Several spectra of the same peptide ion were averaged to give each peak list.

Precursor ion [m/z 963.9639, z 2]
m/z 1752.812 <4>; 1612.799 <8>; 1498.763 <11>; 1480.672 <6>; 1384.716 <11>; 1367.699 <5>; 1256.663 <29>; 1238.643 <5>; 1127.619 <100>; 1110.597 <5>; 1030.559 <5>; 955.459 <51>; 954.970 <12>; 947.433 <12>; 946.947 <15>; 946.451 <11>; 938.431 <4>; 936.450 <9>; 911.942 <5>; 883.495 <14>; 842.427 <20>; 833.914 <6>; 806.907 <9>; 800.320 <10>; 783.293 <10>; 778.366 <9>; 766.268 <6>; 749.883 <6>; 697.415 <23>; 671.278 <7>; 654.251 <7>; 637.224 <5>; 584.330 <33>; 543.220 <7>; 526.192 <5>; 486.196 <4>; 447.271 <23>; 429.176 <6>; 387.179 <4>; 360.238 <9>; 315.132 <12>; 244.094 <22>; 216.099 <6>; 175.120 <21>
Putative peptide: NEANNQEPFWLHSGKR
Confidence: 0.99
Alternative assignments: none found
Modifications: none | Formula: C84H123N27O26 | Theoretical neutral mass: 1925.9133 Da | Species: Escherichia coli
Peak identities:
  175.120 y(1)
  216.099 a(2)
  244.094 b(2)
  315.132 b(3)
  360.238 y(3)
  429.176 b(4)
  447.271 y(4)
  486.196 int(NNQE)
  526.192 b(5)-NH3
  543.220 b(5)
  584.330 y(5)
  654.251 b(6)-NH3
  671.278 b(6)
  697.415 y(6)
  749.883 y(12) 2+
  783.293 b(7)-NH3
  800.320 b(7)
  806.907 y(13) 2+
  833.914 y(14)-NH3 2+
  842.427 y(14) 2+
  883.495 y(7)
  954.970 parent-H2O 2+
  955.459 parent-NH3 2+
  1030.559 y(8)
  1110.597 y(9)-NH3
  1127.619 y(9)
  1238.643 y(10)-H2O
  1256.663 y(10)
  1367.699 y(11)-NH3
  1384.716 y(11)
  1480.672 b(12)
  1498.763 y(12)
  1612.799 y(13)
  1752.812 b(15)

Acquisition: Origin (species): Escherichia coli. The fragmentation method was HCD.